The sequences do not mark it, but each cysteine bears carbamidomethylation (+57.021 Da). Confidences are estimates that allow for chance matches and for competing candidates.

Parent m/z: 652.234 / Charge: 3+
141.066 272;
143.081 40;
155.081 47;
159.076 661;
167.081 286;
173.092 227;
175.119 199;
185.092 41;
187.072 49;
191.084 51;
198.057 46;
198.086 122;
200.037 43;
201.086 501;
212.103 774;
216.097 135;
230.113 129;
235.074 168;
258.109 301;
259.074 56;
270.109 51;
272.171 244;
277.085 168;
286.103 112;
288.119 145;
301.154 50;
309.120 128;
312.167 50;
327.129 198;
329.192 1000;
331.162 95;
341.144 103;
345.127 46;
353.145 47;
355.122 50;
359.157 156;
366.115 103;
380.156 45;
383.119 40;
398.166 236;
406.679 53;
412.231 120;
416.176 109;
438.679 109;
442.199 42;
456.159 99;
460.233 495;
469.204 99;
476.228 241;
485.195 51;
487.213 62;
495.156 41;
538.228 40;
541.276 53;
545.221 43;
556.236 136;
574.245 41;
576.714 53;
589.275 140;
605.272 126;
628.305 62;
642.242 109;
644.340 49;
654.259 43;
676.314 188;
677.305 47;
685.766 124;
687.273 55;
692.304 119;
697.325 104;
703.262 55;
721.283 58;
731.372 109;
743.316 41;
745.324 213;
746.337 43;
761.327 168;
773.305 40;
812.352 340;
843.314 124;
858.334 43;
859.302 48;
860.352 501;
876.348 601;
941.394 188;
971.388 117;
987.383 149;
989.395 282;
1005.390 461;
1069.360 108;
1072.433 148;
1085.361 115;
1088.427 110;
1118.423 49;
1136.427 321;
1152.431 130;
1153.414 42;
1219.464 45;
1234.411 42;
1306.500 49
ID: ASAEGASM(ox)MEDS(ph)SEM(ox)GPR
Confidence: possible
Not ruled out: ASAEGASMM(ox)EDS(ph)SEM(ox)GPR, unlikely; ASAEGASM(ox)M(ox)EDS(ph)SEMGPR, unlikely
Positional isomers that this scan does not fully resolve.
Precursor neutral mass: 1953.680 Da
What each peak is for the leading candidate:
| m/z | ion |
|---|---|
| 141.066 | b2-H2O |
| 155.081 | int. GP |
| 159.076 | b2 |
| 173.092 | int. AE-CO |
| 175.119 | y1 |
| 187.072 | int. EG |
| 198.086 | int. GAS-H2O |
| 201.086 | int. AE |
| 212.103 | b3-H2O |
| 216.097 | int. GAS |
| 230.113 | b3 |
| 235.074 | int. SM(ox) |
| 258.109 | int. AEG |
| 259.074 | int. EM(ox)-H2O |
| 270.109 | int. SAE-H2O |
| 272.171 | y2 |
| 277.085 | int. EM(ox) |
| 288.119 | int. SAE |
| 312.167 | y3-NH3 |
| 329.192 | y3 |
| 331.162 | a4 |
| 341.144 | b4-H2O |
| 359.157 | b4 |
| 366.115 | int. SM(ox)M |
| 398.166 | b5-H2O |
| 412.231 | y4-CH4SO |
| 416.176 | b5 |
| 438.679 | y8-H3PO4 2+ |
| 469.204 | b6-H2O |
| 476.228 | y4 |
| 487.213 | b6 |
| 495.156 | int. SM(ox)ME |
| 541.276 | y5-CH4SO |
| 556.236 | b7-H2O |
| 574.245 | b7 |
| 605.272 | y5 |
| 628.305 | y6-CH4SO |
| 642.242 | y11-H3PO4 2+ |
| 692.304 | y6 |
| 721.283 | b8 |
| 761.327 | y7-H3PO4 |
| 859.302 | y7 |
| 876.348 | y8-H3PO4 |
| 1005.390 | y9-H3PO4 |
| 1085.361 | y9-H2O |
| 1136.427 | y10-H3PO4 |
| 1234.411 | y10 |

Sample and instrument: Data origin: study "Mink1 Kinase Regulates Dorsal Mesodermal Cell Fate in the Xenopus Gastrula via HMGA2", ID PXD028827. The sample under study is from Xenopus tropicalis. Conditions of this sample: material: whole embryo lysate, soluble fraction; genotype: mink1 crispant; treatment: Cas9 with mink1 sgRNA injection; time: stage 11.5. Source instrument: LTQ Orbitrap Elite.